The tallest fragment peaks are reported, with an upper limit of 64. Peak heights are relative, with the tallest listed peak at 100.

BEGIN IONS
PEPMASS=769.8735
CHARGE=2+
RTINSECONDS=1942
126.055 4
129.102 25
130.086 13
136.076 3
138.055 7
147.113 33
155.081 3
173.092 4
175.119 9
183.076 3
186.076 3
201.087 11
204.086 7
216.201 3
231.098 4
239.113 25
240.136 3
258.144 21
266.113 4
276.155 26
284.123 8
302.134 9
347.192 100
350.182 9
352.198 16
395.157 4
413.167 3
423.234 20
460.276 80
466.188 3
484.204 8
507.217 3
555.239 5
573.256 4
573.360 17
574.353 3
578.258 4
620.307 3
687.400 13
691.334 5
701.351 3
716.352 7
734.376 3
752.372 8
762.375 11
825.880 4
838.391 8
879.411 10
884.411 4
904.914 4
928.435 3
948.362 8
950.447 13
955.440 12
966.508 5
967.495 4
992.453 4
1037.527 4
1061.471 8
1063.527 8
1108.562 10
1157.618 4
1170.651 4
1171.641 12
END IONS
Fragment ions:
ion	m/z
y1-H2O	129.102
y1-NH3	130.086
y1	147.113
a2	173.092
b2-H2O	183.076
b2	201.087
int(TE)	231.098
y2-H2O	258.144
y2	276.155
b3-H2O	284.123
b3	302.134
y3	347.192
b4-H2O	413.167
y4	460.276
b5-H2O	484.204
b6-H2O	555.239
b6	573.256
y5	573.360
y6	687.400
b7	701.351
y7	838.391
y9	1037.527
y10	1108.562
Top hit: EATEAAKC(+47.98)NLLAEK
Conf.: 0.90
Mods: trioxidation on C8
Formula: C62H107N17O26S
Backbone bonds with an ion: 12 of 13
Protein's organism: Homo sapiens
Observed mass: 1537.732 Da
Order not shown by the fragments: E1-A2

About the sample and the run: Sample species: Homo sapiens. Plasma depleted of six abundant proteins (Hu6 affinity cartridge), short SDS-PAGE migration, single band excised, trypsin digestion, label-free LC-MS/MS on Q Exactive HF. Conditions of this sample: material: depleted plasma; treatment: adalimumab; clinical group: axial spondyloarthritis, non-responder. The proteins underwent trypsin digestion. Analysis was carried out on Q Exactive HF.